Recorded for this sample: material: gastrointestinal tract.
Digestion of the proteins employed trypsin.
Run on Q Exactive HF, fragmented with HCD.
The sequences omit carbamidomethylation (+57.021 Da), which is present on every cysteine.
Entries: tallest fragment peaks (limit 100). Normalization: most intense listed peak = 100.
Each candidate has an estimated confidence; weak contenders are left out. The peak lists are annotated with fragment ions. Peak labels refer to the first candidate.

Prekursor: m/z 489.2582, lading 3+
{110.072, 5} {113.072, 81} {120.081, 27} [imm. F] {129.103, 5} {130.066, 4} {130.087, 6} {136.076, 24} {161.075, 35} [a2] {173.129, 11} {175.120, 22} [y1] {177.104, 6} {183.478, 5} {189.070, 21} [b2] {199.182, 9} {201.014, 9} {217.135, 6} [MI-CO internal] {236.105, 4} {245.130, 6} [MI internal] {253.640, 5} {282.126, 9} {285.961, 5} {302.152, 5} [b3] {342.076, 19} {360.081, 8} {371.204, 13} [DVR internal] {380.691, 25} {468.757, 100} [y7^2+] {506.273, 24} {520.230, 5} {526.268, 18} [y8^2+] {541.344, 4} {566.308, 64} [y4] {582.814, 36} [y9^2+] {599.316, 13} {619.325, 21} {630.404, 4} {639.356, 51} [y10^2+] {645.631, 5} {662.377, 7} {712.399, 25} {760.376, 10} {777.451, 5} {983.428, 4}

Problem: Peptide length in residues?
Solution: The peptide is 12 residues long.

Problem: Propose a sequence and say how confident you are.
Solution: GMILDVRDPFFR
Match confidence: 0.99

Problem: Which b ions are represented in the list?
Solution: b2 and b3.

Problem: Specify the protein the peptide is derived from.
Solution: Cholesterol 24-hydroxylase (cyp46a1.1, Q504G3), residues 226 to 237.

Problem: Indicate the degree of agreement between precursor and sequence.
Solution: Theoretical m/z = 489.2589, thus error = -1.4 ppm.

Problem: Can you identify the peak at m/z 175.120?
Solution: m/z 175.120 corresponds to y1, i.e. the last residue (R), charge 1+.